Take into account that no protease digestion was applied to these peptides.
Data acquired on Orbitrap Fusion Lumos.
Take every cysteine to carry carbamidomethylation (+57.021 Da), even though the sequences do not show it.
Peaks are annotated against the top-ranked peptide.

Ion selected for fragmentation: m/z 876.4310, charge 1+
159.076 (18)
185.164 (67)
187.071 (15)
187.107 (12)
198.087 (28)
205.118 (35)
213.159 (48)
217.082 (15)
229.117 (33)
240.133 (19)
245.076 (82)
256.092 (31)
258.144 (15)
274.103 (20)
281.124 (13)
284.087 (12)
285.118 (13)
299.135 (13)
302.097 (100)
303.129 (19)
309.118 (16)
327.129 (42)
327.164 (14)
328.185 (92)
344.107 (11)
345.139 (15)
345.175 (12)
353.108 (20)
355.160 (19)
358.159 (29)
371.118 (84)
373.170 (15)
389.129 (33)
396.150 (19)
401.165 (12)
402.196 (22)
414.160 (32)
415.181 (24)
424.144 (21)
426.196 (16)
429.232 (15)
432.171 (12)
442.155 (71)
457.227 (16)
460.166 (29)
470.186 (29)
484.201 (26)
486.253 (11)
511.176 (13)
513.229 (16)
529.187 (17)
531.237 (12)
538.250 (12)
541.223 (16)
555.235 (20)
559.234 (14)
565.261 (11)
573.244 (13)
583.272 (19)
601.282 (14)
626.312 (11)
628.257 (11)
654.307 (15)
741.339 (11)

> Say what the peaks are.
302.10 [DEG internal]; 328.19 [b3]; 185.16 [a2]; 213.16 [b2]; 205.12 [y2]; 389.13 [DEGS internal]; 256.09 [EGS-H2O internal]; 358.16 [LDE internal]; 415.18 [LDEG internal]; 402.20 [y5-H2O]; 274.10 [EGS internal]; 303.13 [GSAS internal]; 583.27 [b6-H2O]; 457.23 [b4]; 258.14 [y3-H2O]; 345.14 [EGSA internal]; 429.23 [a4]; 654.31 [b7-H2O]; 601.28 [b6]; 345.18 [y4-H2O]; 531.24 [y6-H2O]; 187.11 [y2-H2O]; 284.09 [DEG-H2O internal]; 741.34 [b8-H2O]

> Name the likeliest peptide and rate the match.
VLDEGSASV (confident, 99%)

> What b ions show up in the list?
b2, b3, b4 and b6.